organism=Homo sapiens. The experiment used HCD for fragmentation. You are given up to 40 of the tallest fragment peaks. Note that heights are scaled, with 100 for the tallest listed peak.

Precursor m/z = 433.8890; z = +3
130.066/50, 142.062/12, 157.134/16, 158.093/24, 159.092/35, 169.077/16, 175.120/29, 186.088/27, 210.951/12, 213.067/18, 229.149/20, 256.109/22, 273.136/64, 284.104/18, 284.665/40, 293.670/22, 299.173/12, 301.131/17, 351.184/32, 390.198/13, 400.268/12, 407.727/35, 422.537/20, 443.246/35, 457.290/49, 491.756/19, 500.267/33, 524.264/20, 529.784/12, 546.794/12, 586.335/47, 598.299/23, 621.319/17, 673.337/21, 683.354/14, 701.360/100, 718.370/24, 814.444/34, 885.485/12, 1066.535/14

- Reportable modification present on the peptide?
  No.

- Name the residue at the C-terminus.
  R (arginine).

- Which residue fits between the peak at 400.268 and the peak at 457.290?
  Spacing 57.022 -> glycine (G), residue mass 57.021.

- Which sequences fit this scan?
  NWNAIDEGPKR, 0.99

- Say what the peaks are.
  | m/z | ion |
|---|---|
| 158.093 | y1-NH3 |
| 159.092 | immonium W |
| 175.120 | y1 |
| 186.088 | int. NA |
| 229.149 | y4++ |
| 273.136 | a2 |
| 284.104 | b2-NH3 |
| 284.665 | y5-H2O++ |
| 293.670 | y5++ |
| 299.173 | int. NAI |
| 301.131 | b2 |
| 351.184 | y6++ |
| 400.268 | y3 |
| 407.727 | y7++ |
| 443.246 | y8++ |
| 457.290 | y4 |
| 491.756 | y9-NH3++ |
| 500.267 | y9++ |
| 586.335 | y5 |
| 683.354 | y6-H2O |
| 701.360 | y6 |
| 814.444 | y7 |
| 885.485 | y8 |